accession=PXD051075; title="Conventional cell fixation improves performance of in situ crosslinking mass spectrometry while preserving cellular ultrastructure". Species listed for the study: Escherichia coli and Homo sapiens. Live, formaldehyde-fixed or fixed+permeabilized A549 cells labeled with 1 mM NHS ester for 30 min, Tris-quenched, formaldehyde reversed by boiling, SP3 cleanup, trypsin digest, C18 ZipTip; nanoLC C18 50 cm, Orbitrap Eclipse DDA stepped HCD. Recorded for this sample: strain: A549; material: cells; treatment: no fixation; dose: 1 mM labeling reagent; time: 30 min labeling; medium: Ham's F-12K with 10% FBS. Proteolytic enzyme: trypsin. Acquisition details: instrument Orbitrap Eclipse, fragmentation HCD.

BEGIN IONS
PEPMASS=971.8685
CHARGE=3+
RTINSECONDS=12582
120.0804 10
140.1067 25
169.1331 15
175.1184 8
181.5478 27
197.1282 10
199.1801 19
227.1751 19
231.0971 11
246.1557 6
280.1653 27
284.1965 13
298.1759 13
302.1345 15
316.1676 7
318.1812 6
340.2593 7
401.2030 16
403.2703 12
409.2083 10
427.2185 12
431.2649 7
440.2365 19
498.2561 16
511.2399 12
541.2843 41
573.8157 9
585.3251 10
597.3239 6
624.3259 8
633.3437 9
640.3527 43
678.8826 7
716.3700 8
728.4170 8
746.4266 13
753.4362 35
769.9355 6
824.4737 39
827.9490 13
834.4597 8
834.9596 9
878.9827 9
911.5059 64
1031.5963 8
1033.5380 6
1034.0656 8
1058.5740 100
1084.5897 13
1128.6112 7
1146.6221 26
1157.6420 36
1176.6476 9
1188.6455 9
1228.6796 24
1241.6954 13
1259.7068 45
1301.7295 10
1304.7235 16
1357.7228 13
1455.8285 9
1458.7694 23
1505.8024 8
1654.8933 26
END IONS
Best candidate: ILGFMK[Propionyl]TK[Propionyl]DLPVTEAVFSALVTGHAR (moderate, 80%)
Assigned peaks: [(120.0804, "Imm-F"), (169.1331, "int(PV-CO)"), (175.1184, "y1"), (197.1282, "int(PV)"), (199.1801, "a2"), (227.1751, "b2"), (231.0971, "int(TE)"), (246.1557, "y2"), (280.1653, "int(PVT-H2O)"), (284.1965, "b3"), (298.1759, "int(PVT)"), (302.1345, "int(TEA)"), (316.1676, "int(MK[Propionyl])"), (318.1812, "int(LGF)"), (401.2030, "int(TK[Propionyl]D)"), (403.2703, "a4"), (427.2185, "int(PVTE)"), (431.2649, "b4"), (440.2365, "y4"), (498.2561, "int(PVTEA)"), (541.2843, "y5"), (573.8157, "b9^2+"), (585.3251, "int(K[Propionyl]TK[Propionyl]D)"), (597.3239, "int(PVTEAV)"), (640.3527, "y6"), (678.8826, "b11^2+"), (728.4170, "b12^2+"), (746.4266, "b6"), (753.4362, "y7"), (769.9355, "b13-H2O^2+"), (824.4737, "y8"), (827.9490, "y16^2+"), (834.4597, "b14-H2O^2+"), (834.9596, "b14-H2O^2+ iso1"), (878.9827, "b15^2+"), (911.5059, "y9"), (1031.5963, "b8"), (1034.0656, "y19^2+"), (1058.5740, "y10"), (1084.5897, "y20^2+"), (1128.6112, "b9-H2O"), (1146.6221, "b9"), (1157.6420, "y11"), (1176.6476, "y21^2+"), (1228.6796, "y12"), (1241.6954, "b10-H2O"), (1259.7068, "b10"), (1357.7228, "y13"), (1455.8285, "b12"), (1458.7694, "y14"), (1654.8933, "y16")]